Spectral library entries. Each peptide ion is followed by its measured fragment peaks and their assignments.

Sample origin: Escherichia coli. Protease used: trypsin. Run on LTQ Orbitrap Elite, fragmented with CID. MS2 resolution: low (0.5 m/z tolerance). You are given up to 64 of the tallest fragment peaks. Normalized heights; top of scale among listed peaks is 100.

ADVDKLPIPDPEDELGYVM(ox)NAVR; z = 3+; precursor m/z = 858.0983
  342.12   13
  375.28   8
  397.22   9
  452.12   10
  459.44   11
  471.10   9
  526.19   17
  529.19   11 "b5"
  543.23   9
  545.42   9
  554.10   14
  567.21   17
  606.23   35 "y5"
  607.38   8 "y5 isotope"
  624.16   15
  639.26   10
  641.20   8
  642.25   57 "b6"
  643.29   24 "b6 isotope"
  666.32   14
  667.29   10
  674.29   12
  683.22   10
  705.23   53 "y6"
  706.24   15
  739.37   10 "b7"
  755.11   11 "y13^2"
  773.30   15
  774.31   10
  776.29   11
  782.24   9
  796.30   10 "y21^3"
  798.47   10
  802.43   9
  804.36   16
  814.22   8
  824.46   14 "b15^2 or a8"
  831.33   9
  834.33   31 "y22^3 or b8-H2O"
  840.30   13
  852.57   16
  868.35   22 "y7"
  917.30   22 "y16^2"
  918.50   13
  925.36   100 "y8"
  926.53   48 "y8 isotope"
  927.39   10
  1001.58   14
  1006.45   12
  1030.32   21
  1031.44   8
  1038.61   16 "y9"
  1039.48   8 "y9 isotope"
  1064.52   32 "b10"
  1101.33   20
  1102.37   25
  1121.41   10
  1150.46   10 "y10-NH3 or b21^2"
  1172.54   23
  1231.70   13
  1282.56   10 "y11"
  1283.83   7
  1300.49   11
  1302.45   16
Probability: 99%